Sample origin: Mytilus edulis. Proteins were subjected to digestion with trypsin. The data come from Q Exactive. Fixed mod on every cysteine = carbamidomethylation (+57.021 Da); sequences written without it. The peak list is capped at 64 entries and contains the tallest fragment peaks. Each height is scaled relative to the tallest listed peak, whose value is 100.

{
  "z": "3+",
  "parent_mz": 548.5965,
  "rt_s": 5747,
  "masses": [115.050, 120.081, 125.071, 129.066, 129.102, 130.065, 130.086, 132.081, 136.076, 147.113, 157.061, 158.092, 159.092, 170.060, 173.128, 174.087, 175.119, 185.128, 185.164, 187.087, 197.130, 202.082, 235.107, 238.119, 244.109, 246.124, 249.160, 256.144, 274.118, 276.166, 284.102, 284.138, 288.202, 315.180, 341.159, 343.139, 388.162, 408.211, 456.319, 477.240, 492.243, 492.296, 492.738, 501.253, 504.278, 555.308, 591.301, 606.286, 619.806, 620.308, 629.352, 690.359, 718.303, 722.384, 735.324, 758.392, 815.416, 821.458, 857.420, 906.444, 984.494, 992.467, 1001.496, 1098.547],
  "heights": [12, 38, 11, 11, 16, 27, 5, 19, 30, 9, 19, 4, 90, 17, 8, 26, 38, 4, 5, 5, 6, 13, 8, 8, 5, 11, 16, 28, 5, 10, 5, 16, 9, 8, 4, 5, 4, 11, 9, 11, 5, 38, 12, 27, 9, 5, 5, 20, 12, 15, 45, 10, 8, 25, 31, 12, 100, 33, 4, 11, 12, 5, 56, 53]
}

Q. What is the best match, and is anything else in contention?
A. NSWGTPWGEHGFLR
Chance of being right: 0.99
Could also be: none

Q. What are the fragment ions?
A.
- F immonium, 120.081
- y1-NH3, 158.092
- W immonium, 159.092
- a2, 174.087
- y1, 175.119
- b2, 202.082
- int. WG, 244.109
- int. SW-CO, 246.124
- int. PW-CO, 256.144
- int. SW, 274.118
- int. PW, 284.138
- y2, 288.202
- y5^2+, 315.180
- int. PWG, 341.159
- b3, 388.162
- y7^2+, 408.211
- y8-H2O^2+, 492.243
- y4, 492.296
- y8-NH3^2+, 492.738
- y8^2+, 501.253
- y10-H2O^2+, 591.301
- y11-H2O^2+, 619.806
- y11-H2O^2+ isotope, 620.308
- y5, 629.352
- y6, 758.392
- y7, 815.416
- y8, 1001.496
- y9, 1098.547

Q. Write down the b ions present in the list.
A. b2 and b3.

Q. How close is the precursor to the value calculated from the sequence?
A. Theoretical m/z = 548.5953, thus error = +2.2 ppm.